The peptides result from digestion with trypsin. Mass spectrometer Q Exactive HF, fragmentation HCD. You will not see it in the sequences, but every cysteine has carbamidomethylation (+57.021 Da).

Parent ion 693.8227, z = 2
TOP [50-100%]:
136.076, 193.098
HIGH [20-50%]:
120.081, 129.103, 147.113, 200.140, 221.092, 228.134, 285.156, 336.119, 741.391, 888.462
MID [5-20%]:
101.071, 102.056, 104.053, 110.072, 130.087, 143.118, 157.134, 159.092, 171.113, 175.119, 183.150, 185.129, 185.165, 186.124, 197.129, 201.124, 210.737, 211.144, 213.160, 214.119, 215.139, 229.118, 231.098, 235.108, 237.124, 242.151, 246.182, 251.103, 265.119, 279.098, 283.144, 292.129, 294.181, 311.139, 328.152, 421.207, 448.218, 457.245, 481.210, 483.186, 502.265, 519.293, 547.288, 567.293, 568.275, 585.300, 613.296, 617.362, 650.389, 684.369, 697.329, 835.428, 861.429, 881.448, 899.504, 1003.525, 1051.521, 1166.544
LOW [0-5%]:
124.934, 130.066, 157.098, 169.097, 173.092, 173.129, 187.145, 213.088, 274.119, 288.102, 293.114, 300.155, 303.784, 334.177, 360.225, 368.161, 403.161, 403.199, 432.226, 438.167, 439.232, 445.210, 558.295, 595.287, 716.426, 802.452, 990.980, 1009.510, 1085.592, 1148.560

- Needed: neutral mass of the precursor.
  Multiplying (m/z − 1.00728) by 2 gives a neutral mass of 1385.631 Da.

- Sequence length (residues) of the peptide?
  Residues: 11.

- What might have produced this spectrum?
  GYDYFGVQYFK - near certain

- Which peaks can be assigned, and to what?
    101.071 Q immonium
  120.081 F immonium
  129.103 y1-18
  130.087 y1-17
  136.076 Y immonium
  147.113 y1
  157.098 internal-GV
  193.098 a2
  200.140 internal-VQ-28
  221.092 b2
  228.134 internal-VQ
  251.103 internal-YD-28
  279.098 internal-YD
  283.144 internal-YF-28
  285.156 internal-GVQ
  292.129 internal-QY
  294.181 y2
  311.139 internal-YF
  334.177 y5-17^2
  336.119 b3
  368.161 internal-YFG
  432.226 internal-FGVQ
  439.232 y3-18
  448.218 internal-GVQY
  457.245 y3
  483.186 internal-DYFG
  567.293 y4-18
  568.275 y4-17
  585.300 y4
  684.369 y5
  741.391 y6
  888.462 y7
  1051.521 y8
  1166.544 y9

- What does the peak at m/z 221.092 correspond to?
  You are looking at b2 at m/z 221.092, which corresponds to the first 2 residues (GY), charge 1+.